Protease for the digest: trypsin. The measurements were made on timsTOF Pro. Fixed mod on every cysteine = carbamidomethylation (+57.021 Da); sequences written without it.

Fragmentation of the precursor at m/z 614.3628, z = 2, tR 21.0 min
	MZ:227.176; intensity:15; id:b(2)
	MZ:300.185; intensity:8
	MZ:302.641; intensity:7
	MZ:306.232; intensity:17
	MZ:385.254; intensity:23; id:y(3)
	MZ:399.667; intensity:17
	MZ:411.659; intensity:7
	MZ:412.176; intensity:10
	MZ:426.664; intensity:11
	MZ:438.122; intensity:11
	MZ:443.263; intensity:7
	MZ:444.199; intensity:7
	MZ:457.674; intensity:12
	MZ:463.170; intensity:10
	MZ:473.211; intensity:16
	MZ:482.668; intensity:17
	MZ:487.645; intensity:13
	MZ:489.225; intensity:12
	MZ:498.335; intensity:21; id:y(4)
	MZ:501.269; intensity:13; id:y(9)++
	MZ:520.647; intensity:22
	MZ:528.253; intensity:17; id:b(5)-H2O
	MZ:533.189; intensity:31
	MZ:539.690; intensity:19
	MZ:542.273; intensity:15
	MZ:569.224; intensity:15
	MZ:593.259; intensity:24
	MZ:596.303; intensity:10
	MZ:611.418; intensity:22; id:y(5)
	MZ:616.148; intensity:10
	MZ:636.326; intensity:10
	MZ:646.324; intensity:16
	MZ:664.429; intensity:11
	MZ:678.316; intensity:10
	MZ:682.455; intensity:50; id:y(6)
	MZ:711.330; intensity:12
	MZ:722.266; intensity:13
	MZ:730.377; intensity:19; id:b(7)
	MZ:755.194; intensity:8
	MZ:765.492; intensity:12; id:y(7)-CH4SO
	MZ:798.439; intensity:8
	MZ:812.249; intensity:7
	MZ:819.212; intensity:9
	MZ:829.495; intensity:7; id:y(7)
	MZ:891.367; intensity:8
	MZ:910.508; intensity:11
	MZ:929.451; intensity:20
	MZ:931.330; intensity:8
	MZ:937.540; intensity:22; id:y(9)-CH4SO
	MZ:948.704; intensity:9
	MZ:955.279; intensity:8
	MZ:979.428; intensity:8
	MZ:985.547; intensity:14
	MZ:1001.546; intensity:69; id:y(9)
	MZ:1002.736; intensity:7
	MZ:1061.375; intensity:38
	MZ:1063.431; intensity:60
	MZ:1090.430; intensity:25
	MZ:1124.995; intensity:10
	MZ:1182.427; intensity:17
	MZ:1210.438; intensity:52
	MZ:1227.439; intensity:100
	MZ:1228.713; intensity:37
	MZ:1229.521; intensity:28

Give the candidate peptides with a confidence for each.
LIGN[Deamidated]M[Oxidation]ALLPLR (98%)

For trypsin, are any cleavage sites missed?
Missed sites: 0.

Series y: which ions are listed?
y3, y4, y5, y6, y7 and y9.

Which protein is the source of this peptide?
Actin-related protein 2/3 complex subunit 3 (Arpc3, Q9JM76), residues 15 to 25.